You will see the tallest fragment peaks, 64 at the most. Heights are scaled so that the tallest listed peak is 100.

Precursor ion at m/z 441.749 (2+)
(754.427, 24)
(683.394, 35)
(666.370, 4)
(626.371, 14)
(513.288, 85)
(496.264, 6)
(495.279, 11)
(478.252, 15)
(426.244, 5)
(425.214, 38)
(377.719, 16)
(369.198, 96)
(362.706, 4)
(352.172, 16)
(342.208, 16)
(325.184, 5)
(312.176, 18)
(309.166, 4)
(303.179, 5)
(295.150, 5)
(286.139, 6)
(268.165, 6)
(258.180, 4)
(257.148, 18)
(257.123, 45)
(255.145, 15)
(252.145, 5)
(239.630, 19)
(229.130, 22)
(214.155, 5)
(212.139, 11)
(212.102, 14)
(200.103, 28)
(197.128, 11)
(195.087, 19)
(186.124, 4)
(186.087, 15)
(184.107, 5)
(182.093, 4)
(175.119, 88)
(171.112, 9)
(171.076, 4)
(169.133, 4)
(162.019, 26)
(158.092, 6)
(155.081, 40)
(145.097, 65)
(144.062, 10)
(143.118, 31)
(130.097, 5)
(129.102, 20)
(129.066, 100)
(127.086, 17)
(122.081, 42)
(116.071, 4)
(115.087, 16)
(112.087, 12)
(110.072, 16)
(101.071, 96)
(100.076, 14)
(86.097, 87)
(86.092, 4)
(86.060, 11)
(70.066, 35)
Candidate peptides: no confident match

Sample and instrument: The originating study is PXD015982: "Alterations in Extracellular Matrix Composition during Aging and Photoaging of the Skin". Species sampled: Homo sapiens. Conditions of this sample: material: skin, hip; extract: insoluble ECM fraction (CNBr digest). The protein sample was treated with trypsin for digestion. The experiment used LTQ Orbitrap Velos as its mass spectrometer.